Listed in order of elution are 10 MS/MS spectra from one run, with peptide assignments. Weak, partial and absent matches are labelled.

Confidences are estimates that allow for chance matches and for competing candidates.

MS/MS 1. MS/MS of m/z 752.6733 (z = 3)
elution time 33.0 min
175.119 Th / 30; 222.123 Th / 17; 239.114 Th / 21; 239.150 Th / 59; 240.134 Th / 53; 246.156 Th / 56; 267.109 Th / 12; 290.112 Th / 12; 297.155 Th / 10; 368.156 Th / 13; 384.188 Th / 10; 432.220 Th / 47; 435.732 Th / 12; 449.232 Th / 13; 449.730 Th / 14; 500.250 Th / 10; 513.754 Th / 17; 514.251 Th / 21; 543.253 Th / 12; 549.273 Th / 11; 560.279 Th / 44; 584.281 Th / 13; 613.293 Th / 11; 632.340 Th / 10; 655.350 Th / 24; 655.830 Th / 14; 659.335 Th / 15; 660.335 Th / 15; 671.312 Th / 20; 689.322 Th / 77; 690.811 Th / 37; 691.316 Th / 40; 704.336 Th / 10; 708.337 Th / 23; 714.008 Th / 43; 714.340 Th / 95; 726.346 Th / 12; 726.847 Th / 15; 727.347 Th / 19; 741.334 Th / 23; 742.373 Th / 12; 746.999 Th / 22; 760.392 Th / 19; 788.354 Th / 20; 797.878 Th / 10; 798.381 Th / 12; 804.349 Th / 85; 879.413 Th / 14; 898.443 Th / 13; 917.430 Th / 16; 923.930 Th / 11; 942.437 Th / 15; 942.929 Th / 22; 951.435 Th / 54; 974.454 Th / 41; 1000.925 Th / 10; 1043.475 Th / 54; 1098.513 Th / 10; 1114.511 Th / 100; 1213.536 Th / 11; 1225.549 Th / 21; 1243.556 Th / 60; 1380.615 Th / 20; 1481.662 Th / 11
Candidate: QKGSYLTHEAS(ph)GLDEQGEAR, 0.99
Backbone bonds with an ion: 8 of 19; Neutral mass: 2254.998 Da
Explained peaks:
y(1)	175.12
y(2)	246.16
y(4)	432.22
y(5)	560.28
y(6)	689.32
y(7)	804.35
y(8)	917.43
y(9)	974.45
y(5)-NH3	543.25
y(6)-H2O	671.31
y(10)-H3PO4	1043.48
y(11)-H3PO4	1114.51
y(12)-H3PO4	1243.56
y(13)-H3PO4	1380.62
y(13)-H3PO4²⁺	690.81
y(14)-H3PO4	1481.66
y(14)-H3PO4²⁺	741.33
y(15)-H3PO4²⁺	797.88
y(16)-H3PO4²⁺	879.41
y(18)-H3PO4²⁺	951.44
b(2)-H2O	239.15
b(2)-NH3	240.13
b(3)-NH3	297.16
b(4)-NH3	384.19
b(6)-NH3	660.34
b(7)-H2O	760.39
b(8)-NH3	898.44
b(8)-H2O²⁺	449.23
b(9)-H2O²⁺	513.75
b(9)-NH3²⁺	514.25
b(10)-NH3	1098.51
b(10)-H2O²⁺	549.27
precursor-NH3³⁺	747.00
internal TH	239.11
internal HE	267.11
internal THE	368.16
b(8)-H2O²⁺ 13C	449.73
y(13)-H3PO4²⁺ 13C	691.32
y(15)-H3PO4²⁺ 13C	798.38

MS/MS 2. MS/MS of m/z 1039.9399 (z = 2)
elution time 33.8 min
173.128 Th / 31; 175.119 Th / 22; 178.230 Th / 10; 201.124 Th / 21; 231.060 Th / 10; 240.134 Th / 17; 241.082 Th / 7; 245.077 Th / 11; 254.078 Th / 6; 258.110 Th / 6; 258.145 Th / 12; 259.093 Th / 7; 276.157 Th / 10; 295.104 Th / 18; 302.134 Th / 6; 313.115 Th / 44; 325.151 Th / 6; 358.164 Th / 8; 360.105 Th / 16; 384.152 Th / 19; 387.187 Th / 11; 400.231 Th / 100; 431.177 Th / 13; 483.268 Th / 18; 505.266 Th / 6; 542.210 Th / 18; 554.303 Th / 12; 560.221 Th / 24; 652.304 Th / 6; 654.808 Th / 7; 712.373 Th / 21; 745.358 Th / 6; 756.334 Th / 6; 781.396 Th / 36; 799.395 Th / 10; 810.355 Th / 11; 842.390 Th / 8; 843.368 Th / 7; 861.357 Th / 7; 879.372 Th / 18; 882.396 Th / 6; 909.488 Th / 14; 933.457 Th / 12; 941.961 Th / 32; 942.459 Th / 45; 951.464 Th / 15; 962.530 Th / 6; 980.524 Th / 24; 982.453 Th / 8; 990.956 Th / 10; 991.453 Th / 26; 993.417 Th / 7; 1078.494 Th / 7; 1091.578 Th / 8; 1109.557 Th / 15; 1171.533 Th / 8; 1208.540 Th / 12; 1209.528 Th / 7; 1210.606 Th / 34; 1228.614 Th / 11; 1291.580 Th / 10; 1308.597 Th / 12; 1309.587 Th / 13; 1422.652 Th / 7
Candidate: SIDDEITEAKS(ph)GTAT(ph)PQR, 0.95
Backbone bonds with an ion: 6 of 17; Neutral mass: 2077.865 Da
Explained peaks:
y(1)	175.12
y(3)	400.23
y(7)	810.36
b(2)	201.12
b(4)	431.18
b(5)	560.22
y(4)-H3PO4	483.27
y(5)-H3PO4	554.30
y(7)-H3PO4	712.37
y(8)-H3PO4	879.37
y(12)-H3PO4	1308.60
y(12)-H3PO4²⁺	654.81
b(5)-H2O	542.21
a(2)	173.13
precursor-H3PO4²⁺	990.96
internal TEA	302.13
internal DEI	358.16
internal DDE	360.11

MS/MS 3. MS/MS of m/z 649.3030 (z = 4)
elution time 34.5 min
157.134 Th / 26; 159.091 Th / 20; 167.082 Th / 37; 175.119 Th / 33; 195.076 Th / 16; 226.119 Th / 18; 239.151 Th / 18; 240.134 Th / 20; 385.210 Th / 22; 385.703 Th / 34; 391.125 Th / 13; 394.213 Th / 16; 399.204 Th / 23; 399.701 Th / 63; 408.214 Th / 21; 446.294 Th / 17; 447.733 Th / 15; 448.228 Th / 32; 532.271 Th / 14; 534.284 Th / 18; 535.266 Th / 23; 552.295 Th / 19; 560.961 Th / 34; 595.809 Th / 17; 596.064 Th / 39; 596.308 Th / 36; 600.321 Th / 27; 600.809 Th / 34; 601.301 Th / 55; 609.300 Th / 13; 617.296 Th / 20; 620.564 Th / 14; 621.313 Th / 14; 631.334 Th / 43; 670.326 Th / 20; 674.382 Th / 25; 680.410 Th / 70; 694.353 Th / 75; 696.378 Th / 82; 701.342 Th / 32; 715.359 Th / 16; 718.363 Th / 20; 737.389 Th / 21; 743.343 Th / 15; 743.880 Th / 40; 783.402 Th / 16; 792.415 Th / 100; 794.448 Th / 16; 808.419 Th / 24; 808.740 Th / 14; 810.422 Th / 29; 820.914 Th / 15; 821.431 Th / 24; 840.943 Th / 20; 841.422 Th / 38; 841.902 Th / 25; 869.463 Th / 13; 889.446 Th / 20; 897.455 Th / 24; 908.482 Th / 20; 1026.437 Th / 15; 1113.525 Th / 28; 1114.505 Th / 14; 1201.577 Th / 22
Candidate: QKHSAPS(ph)PPVSVGS(ph)EEHPHSVLK, 0.85
Backbone bonds with an ion: 5 of 22; Neutral mass: 2593.183 Da
Explained peaks:
y(4)	446.29
y(6)	680.41
y(13)²⁺	743.34
b(3)	394.21
b(5)	552.30
y(11)-H3PO4	1201.58
y(11)-H3PO4²⁺	601.30
y(13)-H3PO4²⁺	694.35
y(14)-H3PO4²⁺	743.88
y(15)-H3PO4²⁺	792.42
y(16)-H3PO4²⁺	840.94
b(2)-H2O	239.15
b(2)-NH3	240.13
b(5)-H2O	534.28
b(5)-NH3	535.27
b(6)-H2O	631.33
b(7)-H3PO4	718.36
b(8)-H3PO4²⁺	408.21

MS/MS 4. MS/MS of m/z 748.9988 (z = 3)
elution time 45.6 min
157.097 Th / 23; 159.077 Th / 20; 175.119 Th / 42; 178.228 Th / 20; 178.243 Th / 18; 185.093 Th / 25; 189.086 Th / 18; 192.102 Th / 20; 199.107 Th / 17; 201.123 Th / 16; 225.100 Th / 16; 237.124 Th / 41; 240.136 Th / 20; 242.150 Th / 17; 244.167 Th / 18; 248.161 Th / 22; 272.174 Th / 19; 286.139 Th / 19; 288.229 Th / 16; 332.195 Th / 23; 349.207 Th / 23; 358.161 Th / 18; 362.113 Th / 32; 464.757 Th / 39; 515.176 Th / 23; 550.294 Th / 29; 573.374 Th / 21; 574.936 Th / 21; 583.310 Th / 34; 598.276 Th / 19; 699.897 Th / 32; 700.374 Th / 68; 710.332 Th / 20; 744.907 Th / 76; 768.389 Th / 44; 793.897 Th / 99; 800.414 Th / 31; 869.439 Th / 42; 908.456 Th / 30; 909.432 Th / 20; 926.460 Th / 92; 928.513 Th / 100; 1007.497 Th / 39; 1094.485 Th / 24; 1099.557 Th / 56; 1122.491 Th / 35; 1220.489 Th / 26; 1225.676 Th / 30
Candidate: YT(ph)MSRSLDGEVGTGQYATTK, 0.45; or YTMS(ph)RSLDGEVGTGQYATTK, 0.30; or YTMSRS(ph)LDGEVGTGQYATTK, 0.15
The peaks do not settle the modification site.
Neutral mass: 2243.975 Da
Explained peaks for the leading candidate:
y(2)	248.16
y(3)	349.21
y(5)	583.31
y(7)	768.39
y(8)	869.44
y(9)	926.46
y(9)-H2O	908.46
y(9)-NH3	909.43
b(10)-H3PO4	1122.49
internal LDG	286.14

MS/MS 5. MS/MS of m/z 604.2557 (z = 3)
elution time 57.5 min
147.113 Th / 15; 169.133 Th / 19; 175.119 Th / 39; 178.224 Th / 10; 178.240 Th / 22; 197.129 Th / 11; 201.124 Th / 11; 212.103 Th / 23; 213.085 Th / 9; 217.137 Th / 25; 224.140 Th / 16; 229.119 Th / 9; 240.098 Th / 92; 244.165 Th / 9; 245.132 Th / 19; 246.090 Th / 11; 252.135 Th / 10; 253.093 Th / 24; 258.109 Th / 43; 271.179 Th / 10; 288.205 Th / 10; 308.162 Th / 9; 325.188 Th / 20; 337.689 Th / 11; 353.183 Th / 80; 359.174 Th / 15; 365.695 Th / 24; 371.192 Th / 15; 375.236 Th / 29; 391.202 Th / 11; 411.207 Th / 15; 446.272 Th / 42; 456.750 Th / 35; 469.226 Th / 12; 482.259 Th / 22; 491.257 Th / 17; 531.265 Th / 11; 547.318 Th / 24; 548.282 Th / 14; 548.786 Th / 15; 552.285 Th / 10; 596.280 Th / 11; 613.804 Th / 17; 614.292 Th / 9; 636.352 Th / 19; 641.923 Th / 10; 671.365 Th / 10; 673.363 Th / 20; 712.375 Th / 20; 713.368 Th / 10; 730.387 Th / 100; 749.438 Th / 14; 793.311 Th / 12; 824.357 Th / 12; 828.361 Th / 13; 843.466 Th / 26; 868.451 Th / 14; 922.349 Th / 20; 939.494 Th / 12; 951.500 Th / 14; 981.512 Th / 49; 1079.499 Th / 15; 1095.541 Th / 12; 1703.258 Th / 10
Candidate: EQLMNS(ph)SLGS(ph)GTASLR, 0.55; or EQLMNSS(ph)LGS(ph)GTASLR, 0.40
The peaks do not settle the modification site.
Neutral mass: 1809.745 Da
Explained peaks for the leading candidate:
y(1)	175.12
y(2)	288.21
y(3)	375.24
y(4)	446.27
y(5)	547.32
y(8)	828.36
b(2)	258.11
b(3)	371.19
y(2)-NH3	271.18
y(7)-H3PO4	673.36
y(8)-H3PO4	730.39
y(8)-H3PO4²⁺	365.70
y(9)-H3PO4	843.47
b(2)-H2O	240.10
b(3)-H2O	353.18
internal SL	201.12
internal LM-CO	217.14
internal LM	245.13
internal MN	246.09
internal LMN	359.17

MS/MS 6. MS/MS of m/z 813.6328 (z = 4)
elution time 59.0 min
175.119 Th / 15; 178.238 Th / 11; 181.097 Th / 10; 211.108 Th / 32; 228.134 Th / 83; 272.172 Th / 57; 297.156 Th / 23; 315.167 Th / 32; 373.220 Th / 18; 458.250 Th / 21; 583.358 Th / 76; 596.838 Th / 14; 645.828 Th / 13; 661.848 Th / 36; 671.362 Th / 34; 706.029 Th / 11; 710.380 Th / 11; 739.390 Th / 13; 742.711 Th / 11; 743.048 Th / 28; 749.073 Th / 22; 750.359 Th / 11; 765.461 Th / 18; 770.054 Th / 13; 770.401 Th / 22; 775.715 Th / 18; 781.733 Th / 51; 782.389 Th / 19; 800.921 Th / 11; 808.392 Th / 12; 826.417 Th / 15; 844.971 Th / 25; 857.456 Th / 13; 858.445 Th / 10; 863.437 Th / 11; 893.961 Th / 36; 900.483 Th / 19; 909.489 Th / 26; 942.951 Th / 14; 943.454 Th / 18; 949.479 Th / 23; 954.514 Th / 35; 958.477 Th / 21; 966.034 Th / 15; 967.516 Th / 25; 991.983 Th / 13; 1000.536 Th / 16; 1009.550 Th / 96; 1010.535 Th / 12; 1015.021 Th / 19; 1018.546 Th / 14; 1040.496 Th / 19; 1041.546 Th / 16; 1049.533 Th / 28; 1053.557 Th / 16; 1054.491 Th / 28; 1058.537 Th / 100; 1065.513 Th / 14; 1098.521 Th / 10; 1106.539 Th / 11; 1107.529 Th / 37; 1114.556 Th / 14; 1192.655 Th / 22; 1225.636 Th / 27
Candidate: GTPVHT(ph)PKES(ph)PAGTPNPTPPSSPSVGGVPWR, 0.20; or GT(ph)PVHTPKES(ph)PAGTPNPTPPSSPSVGGVPWR, 0.15; or GTPVHTPKES(ph)PAGT(ph)PNPTPPSSPSVGGVPWR, 0.10; or GT(ph)PVHT(ph)PKESPAGTPNPTPPSSPSVGGVPWR, 0.10
The peaks do not settle the modification site.
Neutral mass: 3250.502 Da
Explained peaks for the leading candidate:
y(1)	175.12
y(3)	458.25
y(6)	671.36
y(8)	857.46
y(9)	954.51
y(10)	1041.55
y(12)	1225.64
y(13)²⁺	661.85
a(3)	228.13

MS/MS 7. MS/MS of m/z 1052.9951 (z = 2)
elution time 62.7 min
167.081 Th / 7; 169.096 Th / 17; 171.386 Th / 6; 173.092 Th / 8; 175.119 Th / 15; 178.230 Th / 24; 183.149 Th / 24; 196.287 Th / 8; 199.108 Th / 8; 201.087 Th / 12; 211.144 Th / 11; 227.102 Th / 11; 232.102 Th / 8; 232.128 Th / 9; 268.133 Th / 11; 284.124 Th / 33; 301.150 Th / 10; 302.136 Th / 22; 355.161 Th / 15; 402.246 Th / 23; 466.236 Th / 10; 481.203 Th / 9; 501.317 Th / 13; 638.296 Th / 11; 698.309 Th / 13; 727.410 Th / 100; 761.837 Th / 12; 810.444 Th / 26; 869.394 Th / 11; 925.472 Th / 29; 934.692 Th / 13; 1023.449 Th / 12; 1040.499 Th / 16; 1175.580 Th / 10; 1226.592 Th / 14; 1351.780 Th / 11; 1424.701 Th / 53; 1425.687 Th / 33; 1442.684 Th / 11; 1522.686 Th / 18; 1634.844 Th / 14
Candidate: AETAPLPTSVDDT(ph)PEVLNR, 0.99
Backbone bonds with an ion: 8 of 18; Neutral mass: 2103.976 Da
Explained peaks:
y(1)	175.12
y(3)	402.25
y(4)	501.32
y(6)	727.41
y(8)	1023.45
y(13)	1522.69
y(13)²⁺	761.84
b(2)	201.09
b(3)	302.14
y(7)-H3PO4	810.44
y(8)-H3PO4	925.47
y(9)-H3PO4	1040.50
y(11)-H3PO4	1226.59
y(13)-H3PO4	1424.70
y(15)-H3PO4	1634.84
b(3)-H2O	284.12
b(4)-H2O	355.16
a(2)	173.09
internal AP	169.10
internal PL-CO	183.15
internal PT	199.11
internal PL	211.14
internal PE	227.10

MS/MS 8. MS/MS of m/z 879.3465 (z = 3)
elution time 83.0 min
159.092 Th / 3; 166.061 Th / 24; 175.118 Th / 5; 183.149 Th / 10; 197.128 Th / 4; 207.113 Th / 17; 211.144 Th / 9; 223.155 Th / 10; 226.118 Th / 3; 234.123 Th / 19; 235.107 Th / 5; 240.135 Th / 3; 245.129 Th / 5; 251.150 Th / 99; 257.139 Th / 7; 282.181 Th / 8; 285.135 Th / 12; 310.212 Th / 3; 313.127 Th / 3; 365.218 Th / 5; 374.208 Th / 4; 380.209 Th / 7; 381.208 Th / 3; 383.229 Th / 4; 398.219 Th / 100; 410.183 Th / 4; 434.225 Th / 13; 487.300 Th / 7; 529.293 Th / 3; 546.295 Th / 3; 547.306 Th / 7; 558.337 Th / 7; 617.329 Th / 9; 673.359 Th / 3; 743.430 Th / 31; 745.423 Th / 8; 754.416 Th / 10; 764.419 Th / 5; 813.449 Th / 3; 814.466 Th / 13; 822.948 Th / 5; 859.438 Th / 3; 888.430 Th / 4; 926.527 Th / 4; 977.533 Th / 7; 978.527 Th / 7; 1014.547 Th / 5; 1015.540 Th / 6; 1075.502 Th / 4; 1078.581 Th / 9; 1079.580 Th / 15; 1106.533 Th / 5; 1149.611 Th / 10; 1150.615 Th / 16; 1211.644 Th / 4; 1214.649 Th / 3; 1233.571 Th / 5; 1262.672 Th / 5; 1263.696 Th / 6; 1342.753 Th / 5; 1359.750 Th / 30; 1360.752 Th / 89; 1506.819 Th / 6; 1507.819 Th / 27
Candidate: SFFT(ph)DGS(ph)LDSWGTSEDADAPSKR, 0.20; or SFFT(ph)DGSLDS(ph)WGTSEDADAPSKR, 0.20; or SFFTDGS(ph)LDS(ph)WGTSEDADAPSKR, 0.15; or S(ph)FFTDGS(ph)LDSWGTSEDADAPSKR, 0.10
The peaks do not settle the modification site.
Neutral mass: 2635.018 Da
Explained peaks for the leading candidate:
y(1)	175.12
y(4)	487.30
y(5)	558.34
y(6)	673.36
y(8)	859.44
y(10)	1075.50
y(12)	1233.57
b(2)	235.11
a(2)	207.11
Imm-W	159.09
Probable second peptide in the scan: IHFPLATYAPVISAEK [z=2] - b(2) 251.15, b(3) 398.22, y(4) 434.23, y(5) 547.31, y(7) 743.43, y(8) 814.47, y(9) 977.53, b(9) 1014.55, y(10) 1078.58, y(11) 1149.61, y(13) 1359.75, y(14) 1506.82

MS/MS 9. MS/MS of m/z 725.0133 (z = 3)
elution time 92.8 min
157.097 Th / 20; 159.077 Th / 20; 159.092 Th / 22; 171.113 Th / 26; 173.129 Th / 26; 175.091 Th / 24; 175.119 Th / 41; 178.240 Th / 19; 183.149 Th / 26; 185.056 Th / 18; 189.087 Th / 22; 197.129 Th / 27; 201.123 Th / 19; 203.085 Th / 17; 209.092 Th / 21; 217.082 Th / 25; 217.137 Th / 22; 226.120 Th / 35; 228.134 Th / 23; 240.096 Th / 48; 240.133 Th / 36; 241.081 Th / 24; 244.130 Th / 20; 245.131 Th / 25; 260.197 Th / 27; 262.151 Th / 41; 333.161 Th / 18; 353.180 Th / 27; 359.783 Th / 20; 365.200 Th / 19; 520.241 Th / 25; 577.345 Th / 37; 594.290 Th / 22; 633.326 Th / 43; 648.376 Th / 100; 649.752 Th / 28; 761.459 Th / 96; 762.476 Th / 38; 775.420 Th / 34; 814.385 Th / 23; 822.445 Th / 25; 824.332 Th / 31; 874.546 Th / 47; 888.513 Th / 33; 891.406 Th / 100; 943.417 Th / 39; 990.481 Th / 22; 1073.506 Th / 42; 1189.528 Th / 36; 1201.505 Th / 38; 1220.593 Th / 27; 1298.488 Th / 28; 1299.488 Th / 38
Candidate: AMSIASILTNT(ph)VEELEESR, 0.50; or AMSIAS(ph)ILTNTVEELEESR, 0.15; or AMS(ph)IASILTNTVEELEESR, 0.10; or AMSIASILT(ph)NTVEELEESR, 0.05
The peaks do not settle the modification site.
Neutral mass: 2172.018 Da
Explained peaks for the leading candidate:
y(1)	175.12
y(2)	262.15
y(4)	520.24
y(5)	633.33
y(7)	891.41
y(8)	990.48
b(2)	203.09
y(9)-H3PO4	1073.51
a(2)	175.09

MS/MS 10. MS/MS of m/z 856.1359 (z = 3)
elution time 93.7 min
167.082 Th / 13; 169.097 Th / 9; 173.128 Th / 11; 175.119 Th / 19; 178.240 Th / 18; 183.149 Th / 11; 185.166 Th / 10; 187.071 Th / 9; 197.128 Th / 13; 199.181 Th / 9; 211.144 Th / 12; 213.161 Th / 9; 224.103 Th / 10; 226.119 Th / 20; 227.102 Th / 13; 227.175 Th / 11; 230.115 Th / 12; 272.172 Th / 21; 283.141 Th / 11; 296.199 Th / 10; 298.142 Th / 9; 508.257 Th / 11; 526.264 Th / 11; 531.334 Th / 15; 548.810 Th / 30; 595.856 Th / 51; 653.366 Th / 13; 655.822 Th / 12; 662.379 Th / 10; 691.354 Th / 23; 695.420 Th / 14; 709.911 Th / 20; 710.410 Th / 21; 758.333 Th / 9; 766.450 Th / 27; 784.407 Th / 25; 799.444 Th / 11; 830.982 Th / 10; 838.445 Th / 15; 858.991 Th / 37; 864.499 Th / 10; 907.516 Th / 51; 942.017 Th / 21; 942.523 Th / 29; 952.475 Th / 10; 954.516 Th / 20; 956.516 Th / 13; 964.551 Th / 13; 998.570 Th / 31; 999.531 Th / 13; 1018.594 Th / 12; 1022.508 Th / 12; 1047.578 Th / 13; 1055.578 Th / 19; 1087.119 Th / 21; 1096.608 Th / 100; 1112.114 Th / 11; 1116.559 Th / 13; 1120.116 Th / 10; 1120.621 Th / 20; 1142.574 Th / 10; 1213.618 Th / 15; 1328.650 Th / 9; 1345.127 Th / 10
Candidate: VIT(ph)PPTSIGLGVAAIPVTHSLSLSR, 0.85
Backbone bonds with an ion: 7 of 24; Neutral mass: 2565.386 Da
Explained peaks:
y(1)	175.12
y(6)	662.38
y(7)	799.44
y(10)	1096.61
y(10)²⁺	548.81
y(22)²⁺	1087.12
b(2)	213.16
b(11)	1116.56
y(17)-NH3²⁺	830.98
b(3)-H3PO4	296.20
b(11)-H3PO4	1018.59
a(2)	185.17

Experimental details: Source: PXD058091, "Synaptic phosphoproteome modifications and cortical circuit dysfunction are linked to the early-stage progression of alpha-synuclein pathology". The sample material stems from Mus musculus. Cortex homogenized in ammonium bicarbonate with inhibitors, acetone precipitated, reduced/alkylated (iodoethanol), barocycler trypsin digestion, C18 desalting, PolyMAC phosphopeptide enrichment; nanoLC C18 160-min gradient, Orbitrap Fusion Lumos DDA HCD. Sample conditions: strain: C57; material: sensorimotor cortex homogenate; treatment: monomeric alpha-synuclein (control); time: 3 months post-injection; extract: phosphopeptide enrichment (PolyMAC). Protease: trypsin. Precursors were fragmented using HCD; instrument: Orbitrap Fusion Lumos.